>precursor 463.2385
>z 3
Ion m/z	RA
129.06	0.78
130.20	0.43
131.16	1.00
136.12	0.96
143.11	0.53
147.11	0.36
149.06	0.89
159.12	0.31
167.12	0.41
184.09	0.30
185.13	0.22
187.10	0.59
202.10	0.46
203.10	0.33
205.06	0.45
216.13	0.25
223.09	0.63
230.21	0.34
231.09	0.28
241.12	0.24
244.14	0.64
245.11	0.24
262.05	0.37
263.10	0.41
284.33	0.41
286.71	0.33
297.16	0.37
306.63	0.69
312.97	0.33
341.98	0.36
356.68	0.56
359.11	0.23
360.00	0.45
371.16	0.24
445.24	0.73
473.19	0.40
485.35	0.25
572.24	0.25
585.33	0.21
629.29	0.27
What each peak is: none
Hits: no reliable match
Precursor neutral mass: 1386.694 Da

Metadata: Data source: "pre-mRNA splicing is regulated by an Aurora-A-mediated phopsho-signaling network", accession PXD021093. Sample origin: Homo sapiens. Sample conditions: strain: U2OS; material: whole cell extract; treatment: paclitaxel (mitotic arrest); dose: 1 µg/ml; time: 18 h; extract: anti-GFP affinity purification, on-bead digest. For digestion, trypsin was used. The instrument was Orbitrap Fusion. MS2 resolution: low (0.5 m/z tolerance).